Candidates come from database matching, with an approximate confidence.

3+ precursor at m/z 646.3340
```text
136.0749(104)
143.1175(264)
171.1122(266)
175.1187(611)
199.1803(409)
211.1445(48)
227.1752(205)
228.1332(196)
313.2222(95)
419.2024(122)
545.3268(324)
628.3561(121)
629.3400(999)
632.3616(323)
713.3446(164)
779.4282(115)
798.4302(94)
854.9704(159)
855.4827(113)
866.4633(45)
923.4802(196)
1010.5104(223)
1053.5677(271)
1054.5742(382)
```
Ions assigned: 545.3268 [y5] | 632.3616 [y6 +S] | 779.4282 [y7 +F] | 866.4633 [y8 +S] | 923.4802 [y9 +G] | 1010.5104 [y10 +S] | 171.1122 [b2 +VA] | 228.1332 [b3 +G] | 713.3446 [b8] | 143.1175 [a2]
Proposed sequence: VAGIGEGEITSGSFSPTLSK (0.90)
PTMs: none | Elemental formula: C84H137N21O31 | Theoretical neutral mass: 1935.9789 Da | Cleavages seen: 9 of 19 | Protein's organism: Pseudomonas putida | Precursor neutral mass: 1935.980 Da | Residues whose order the peaks leave open: V1-A2, I4-E8, I9-T10, P16-K20

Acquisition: Source species: Pseudomonas putida KT2440. Conditions of this sample: strain: PaW85 (KT2440 isogenic); material: whole cells; genotype: truA deletion; medium: M9 glucose + casamino acids; time: mid-log phase. The proteins were cleaved with trypsin. The spectra were recorded on LTQ Orbitrap XL.